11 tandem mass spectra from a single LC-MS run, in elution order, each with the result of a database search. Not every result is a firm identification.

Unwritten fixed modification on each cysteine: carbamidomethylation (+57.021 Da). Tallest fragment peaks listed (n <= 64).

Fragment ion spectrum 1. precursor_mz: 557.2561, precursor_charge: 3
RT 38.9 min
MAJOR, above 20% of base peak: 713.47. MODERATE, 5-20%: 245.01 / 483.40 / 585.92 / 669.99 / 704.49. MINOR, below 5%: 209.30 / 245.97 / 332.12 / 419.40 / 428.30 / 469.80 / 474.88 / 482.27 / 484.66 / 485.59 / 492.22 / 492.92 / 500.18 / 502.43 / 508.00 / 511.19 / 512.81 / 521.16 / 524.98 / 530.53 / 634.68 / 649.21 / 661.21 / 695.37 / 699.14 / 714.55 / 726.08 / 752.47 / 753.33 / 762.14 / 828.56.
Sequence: KKPAEGDEDAEPASPE 99%
Monoisotopic mass: 1668.7479 Da; Explained intensity: 73%; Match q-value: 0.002; Source protein: Ran-specific GTPase-activating protein 1 (sbp1, Q09717); Organism: Schizosaccharomyces pombe
Identified fragments:
- y(2), 245.01
- y(3), 332.12
- y(5)-H2O, 482.27
- y(5), 500.18
- b(11) 2+, 585.92
- b(13) 2+, 669.99
- b(14)-H2O 2+, 704.49
- b(14) 2+, 713.47

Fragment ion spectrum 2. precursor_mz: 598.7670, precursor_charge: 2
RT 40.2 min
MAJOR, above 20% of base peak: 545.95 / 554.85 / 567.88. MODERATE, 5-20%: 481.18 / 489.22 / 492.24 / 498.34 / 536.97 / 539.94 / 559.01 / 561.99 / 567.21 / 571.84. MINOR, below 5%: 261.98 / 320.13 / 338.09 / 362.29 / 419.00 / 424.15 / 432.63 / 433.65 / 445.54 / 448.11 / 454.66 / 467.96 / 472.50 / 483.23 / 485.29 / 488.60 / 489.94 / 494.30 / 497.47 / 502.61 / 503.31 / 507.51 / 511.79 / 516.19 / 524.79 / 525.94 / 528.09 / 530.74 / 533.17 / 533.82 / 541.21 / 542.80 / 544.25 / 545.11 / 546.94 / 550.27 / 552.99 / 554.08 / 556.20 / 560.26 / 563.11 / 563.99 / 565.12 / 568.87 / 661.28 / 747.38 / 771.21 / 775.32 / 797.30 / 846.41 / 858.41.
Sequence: unidentified

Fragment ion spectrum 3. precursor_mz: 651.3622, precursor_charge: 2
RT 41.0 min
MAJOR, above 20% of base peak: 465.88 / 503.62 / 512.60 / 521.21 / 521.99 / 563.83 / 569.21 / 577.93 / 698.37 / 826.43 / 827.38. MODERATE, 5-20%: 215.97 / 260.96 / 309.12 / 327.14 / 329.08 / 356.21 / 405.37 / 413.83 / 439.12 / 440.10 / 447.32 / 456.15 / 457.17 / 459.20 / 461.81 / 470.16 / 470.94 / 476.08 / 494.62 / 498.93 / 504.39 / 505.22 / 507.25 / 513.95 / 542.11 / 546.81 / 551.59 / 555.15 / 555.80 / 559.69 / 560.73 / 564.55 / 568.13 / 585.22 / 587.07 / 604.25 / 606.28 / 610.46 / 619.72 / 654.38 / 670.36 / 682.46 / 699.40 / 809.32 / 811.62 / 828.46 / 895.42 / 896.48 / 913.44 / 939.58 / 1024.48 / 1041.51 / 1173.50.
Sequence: KARQTLQSQLE 99%
Monoisotopic mass: 1300.7099 Da; Explained intensity: 46%; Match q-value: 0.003; Source protein: Putative nucleosome assembly protein C2D10.11C (SPBC2D10.11c, P78920); Organism: Schizosaccharomyces pombe
Identified fragments:
- y(2), 260.96
- b(3), 356.21
- b(7) 2+, 413.83
- a(4), 456.15
- b(8) 2+, 457.17
- y(4)-NH3, 459.20
- y(4), 476.08
- b(9) 2+, 521.21
- b(5)-NH3, 568.13
- b(10) 2+, 577.93
- b(5), 585.22
- y(5)-NH3 or y(10) 2+, 587.07
- y(5), 604.25
- a(6), 670.36
- b(6), 698.37
- b(6) isotope, 699.40
- b(7)-NH3, 809.32
- b(7), 826.43
- b(7) isotope, 827.38
- b(8)-H2O, 895.42
- b(8)-NH3, 896.48
- b(8), 913.44
- b(9)-NH3, 1024.48
- b(9), 1041.51
- y(10), 1173.50

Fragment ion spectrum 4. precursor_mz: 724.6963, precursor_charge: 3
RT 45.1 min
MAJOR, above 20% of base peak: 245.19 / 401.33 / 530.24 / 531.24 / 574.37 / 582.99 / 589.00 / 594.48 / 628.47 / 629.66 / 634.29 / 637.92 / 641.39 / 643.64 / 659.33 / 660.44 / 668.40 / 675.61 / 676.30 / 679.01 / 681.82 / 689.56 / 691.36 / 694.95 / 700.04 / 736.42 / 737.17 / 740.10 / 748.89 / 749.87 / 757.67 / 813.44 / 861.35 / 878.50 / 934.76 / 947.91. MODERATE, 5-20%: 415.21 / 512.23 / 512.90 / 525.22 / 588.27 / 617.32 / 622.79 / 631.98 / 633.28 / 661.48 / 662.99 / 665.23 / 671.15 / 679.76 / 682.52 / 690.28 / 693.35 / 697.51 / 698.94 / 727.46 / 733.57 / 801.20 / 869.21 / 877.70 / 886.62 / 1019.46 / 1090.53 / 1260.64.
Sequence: [Acetyl]-SGGLSRRRVAAASSDEERPE 99%
Monoisotopic mass: 2171.0679 Da; Explained intensity: 33%; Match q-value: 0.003; Source protein: Vacuolar protein sorting-associated protein 74 (vps74, O14205); Organism: Schizosaccharomyces pombe
Identified fragments:
- y(2), 245.19
- y(3), 401.33
- y(4)-H2O, 512.23
- y(14) 3+, 525.22
- y(4), 530.24
- y(5)-H2O, 641.39
- b(18) 3+ or y(17) 3+, 643.64
- y(5), 659.33
- y(5) isotope, 660.44
- y(18) 3+, 662.99
- y(19) 3+, 681.82
- b(14) 2+ or y(13)-H2O 2+, 700.04
- b(15) 2+, 757.67
- y(7), 861.35
- b(17) 2+, 886.62
- y(9), 1019.46
- y(10), 1090.53
- y(12), 1260.64

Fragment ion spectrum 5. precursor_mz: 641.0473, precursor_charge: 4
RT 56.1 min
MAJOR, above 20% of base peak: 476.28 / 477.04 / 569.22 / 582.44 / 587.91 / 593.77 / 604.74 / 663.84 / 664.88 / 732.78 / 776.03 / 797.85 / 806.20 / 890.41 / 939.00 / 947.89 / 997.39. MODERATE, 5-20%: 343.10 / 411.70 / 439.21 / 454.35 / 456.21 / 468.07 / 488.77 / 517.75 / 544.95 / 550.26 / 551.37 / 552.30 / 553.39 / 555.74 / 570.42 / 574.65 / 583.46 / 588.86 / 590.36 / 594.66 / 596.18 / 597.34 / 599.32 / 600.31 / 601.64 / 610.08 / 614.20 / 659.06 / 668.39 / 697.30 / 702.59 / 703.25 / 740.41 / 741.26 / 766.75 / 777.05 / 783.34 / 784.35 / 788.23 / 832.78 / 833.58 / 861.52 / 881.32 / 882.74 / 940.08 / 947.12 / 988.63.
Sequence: not identified

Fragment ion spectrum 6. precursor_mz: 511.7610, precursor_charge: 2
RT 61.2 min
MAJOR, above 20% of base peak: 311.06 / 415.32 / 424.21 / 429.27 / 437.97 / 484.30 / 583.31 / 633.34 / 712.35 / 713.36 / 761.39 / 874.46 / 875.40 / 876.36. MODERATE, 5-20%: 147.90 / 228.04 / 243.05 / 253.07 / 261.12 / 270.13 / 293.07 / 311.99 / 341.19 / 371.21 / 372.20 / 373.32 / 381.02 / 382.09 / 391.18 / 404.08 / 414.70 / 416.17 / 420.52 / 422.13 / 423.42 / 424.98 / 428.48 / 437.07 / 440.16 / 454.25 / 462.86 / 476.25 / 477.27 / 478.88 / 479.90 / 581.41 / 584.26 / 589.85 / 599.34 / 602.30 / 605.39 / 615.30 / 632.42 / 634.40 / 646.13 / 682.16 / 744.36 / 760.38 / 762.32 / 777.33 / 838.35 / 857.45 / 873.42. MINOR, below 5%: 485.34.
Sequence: LARLEEYE 95%
Monoisotopic mass: 1021.5080 Da; Explained intensity: 41%; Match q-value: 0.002; Source protein: Small nuclear ribonucleoprotein Sm D2 (smd2, O14036); Organism: Schizosaccharomyces pombe
Identified fragments:
- y(1), 147.90
- y(2)-H2O, 293.07
- y(2), 311.06
- b(3), 341.19
- y(3)-H2O, 422.13
- y(3), 440.16
- b(4), 454.25
- b(5), 583.31
- b(5) isotope, 584.26
- y(5), 682.16
- b(6), 712.35
- b(6) isotope, 713.36
- y(6), 838.35
- b(7)-H2O, 857.45
- b(7), 875.40
- b(7) isotope, 876.36

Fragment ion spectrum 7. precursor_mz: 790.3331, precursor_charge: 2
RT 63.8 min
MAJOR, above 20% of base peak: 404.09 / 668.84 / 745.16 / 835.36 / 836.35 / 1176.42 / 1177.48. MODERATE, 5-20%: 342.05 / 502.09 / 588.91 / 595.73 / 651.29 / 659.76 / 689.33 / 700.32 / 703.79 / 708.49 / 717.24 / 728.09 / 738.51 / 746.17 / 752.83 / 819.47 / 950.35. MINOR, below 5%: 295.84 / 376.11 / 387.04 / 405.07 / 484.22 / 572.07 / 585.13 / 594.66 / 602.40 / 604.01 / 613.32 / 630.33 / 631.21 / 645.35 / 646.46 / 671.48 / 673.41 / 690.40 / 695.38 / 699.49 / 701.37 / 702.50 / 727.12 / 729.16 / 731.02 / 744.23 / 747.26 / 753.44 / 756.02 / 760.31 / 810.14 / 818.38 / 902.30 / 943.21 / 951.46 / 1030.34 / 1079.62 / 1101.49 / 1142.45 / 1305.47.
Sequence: no peptide assigned

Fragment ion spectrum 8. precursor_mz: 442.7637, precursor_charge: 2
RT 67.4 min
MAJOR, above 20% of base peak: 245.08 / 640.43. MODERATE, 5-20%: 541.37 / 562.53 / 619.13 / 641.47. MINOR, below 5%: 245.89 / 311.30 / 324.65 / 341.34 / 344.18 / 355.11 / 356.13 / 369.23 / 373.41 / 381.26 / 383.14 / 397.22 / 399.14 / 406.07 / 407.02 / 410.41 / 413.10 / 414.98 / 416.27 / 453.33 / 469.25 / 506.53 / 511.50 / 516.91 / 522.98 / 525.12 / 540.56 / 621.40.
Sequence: RALSIVPE 85%; alternatively none of these 15%
Monoisotopic mass: 883.5127 Da; Explained intensity: 71%; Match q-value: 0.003; Source protein: GrpE protein homolog, mitochondrial (mge1, O43047); Organism: Schizosaccharomyces pombe
Identified fragments:
- y(2), 245.08
- y(3), 344.18
- b(5), 541.37
- b(6), 640.43
- b(6) isotope, 641.47

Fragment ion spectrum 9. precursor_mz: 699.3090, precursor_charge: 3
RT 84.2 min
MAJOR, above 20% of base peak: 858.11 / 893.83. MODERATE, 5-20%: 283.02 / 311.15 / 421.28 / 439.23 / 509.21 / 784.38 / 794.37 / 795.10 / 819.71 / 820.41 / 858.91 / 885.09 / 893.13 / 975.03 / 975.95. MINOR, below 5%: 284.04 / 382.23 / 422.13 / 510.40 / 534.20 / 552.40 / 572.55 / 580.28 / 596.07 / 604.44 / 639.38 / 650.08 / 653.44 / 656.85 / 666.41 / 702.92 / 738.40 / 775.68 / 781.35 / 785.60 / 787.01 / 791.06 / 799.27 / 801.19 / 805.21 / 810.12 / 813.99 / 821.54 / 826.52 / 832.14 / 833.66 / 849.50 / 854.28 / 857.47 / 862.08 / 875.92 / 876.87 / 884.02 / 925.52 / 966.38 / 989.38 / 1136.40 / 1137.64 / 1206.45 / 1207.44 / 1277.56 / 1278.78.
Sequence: no confident match

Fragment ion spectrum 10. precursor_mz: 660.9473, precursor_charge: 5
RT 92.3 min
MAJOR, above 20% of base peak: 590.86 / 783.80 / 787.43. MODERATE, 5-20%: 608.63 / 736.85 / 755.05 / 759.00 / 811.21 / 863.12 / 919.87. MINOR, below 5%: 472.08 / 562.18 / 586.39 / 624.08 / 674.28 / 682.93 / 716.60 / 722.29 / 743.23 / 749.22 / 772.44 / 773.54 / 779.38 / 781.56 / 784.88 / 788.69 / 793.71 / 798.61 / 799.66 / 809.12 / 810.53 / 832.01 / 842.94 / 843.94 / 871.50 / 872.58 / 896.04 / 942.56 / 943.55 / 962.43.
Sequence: unknown

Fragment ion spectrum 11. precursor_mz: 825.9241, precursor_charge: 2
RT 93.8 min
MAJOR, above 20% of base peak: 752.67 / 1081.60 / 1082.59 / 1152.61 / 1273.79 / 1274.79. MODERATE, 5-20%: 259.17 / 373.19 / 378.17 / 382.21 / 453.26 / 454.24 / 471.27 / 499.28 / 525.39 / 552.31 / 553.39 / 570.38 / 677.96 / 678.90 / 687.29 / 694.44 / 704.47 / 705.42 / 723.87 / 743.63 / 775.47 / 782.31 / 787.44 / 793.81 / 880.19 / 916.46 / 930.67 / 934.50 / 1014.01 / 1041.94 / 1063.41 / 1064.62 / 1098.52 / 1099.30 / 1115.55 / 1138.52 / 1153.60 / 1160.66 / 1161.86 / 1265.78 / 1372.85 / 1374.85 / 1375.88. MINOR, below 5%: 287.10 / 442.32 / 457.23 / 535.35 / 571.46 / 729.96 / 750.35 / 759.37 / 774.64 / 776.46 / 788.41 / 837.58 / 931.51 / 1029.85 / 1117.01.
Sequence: none found

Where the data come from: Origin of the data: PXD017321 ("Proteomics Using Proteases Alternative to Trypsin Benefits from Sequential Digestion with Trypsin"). Organism of origin: Schizosaccharomyces pombe OY26. Recorded for this sample: strain: oy26; material: whole cell lysate; extract: in-gel digest with GluC. Cleaved with Glu-C. Instrument: LTQ Orbitrap Elite (fragmentation by CID). MS2 resolution: low (0.5 m/z tolerance).